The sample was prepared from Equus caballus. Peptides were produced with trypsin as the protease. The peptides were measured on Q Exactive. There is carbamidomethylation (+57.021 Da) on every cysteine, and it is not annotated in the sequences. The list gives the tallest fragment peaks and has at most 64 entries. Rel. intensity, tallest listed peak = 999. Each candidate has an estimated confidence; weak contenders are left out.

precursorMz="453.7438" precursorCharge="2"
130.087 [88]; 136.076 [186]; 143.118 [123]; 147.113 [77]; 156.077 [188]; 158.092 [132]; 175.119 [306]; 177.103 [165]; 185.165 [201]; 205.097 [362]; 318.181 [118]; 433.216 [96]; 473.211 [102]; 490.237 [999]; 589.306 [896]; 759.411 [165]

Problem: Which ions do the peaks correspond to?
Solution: y1 +R (175.12) | y4 +GNS (433.22) | y5 +G (490.24) | y6 +V (589.31) | y8 +GI (759.41) | b2 +FG (205.10) | b3 +I (318.18) | y1-NH3 (158.09) | y5-NH3 (473.21) | a2 (177.10)

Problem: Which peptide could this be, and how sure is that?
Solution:
  FGIVGGNSR, very strong

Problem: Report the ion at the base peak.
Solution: The identity of the m/z 490.237 peak is y5: the last 5 residues (GGNSR), charge 1+.

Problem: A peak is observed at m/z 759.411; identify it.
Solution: m/z 759.411 is assigned as y8, that is, the last 8 residues (GIVGGNSR), charge 1+.